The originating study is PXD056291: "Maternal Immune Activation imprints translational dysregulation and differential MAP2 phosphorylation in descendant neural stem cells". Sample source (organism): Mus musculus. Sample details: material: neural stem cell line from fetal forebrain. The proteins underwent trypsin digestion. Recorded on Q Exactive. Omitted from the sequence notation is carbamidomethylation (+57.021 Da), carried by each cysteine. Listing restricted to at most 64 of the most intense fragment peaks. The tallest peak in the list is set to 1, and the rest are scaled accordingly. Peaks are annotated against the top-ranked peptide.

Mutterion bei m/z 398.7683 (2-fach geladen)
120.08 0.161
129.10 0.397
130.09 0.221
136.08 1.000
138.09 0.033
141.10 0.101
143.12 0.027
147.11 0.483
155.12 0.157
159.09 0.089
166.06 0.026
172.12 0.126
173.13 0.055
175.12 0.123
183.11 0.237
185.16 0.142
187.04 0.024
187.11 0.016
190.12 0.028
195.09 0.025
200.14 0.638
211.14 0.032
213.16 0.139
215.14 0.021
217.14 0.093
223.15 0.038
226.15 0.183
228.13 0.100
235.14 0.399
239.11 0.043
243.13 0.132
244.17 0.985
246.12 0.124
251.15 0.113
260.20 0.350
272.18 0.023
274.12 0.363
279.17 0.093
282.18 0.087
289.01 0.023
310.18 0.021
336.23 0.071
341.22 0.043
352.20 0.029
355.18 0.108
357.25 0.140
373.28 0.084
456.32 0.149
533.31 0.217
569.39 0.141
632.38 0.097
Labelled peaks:
147.11  y1 +K
244.17  y2 +P
357.25  y3 +I
456.32  y4 +V
228.13  b2 +NL
341.22  b3 +I
129.10  y1-18
130.09  y1-17
226.15  y2-18
200.14  a2
Hits: {"NLIVIPK": 0.99}
Mods: none; Elemental formula: C38H69N9O9; Intensity explained: 39%; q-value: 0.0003; Precursor neutral mass: 795.522 Da